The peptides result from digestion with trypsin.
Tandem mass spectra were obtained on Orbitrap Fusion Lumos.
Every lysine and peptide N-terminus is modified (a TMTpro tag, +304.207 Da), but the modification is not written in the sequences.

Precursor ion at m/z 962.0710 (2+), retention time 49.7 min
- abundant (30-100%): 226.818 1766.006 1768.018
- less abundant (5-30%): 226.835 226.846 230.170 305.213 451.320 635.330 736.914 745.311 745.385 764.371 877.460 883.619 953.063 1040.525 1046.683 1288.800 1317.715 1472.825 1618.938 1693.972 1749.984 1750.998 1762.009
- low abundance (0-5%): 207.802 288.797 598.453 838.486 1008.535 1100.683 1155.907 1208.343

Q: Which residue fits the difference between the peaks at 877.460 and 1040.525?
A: With a residue mass of 163.063, tyrosine (Y) matches the gap of 163.065.

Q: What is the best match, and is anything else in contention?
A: GGSEELYKK (confidence 0.99)

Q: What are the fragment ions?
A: 305.213 is whole tag, 451.320 is y1, 635.330 is b4, 736.914 is b8^2, 764.371 is b5, 877.460 is b6, 883.619 is y2, 953.063 is p-H2O^2, 1040.525 is b7, 1046.683 is y3, 1288.800 is y5, 1472.825 is b8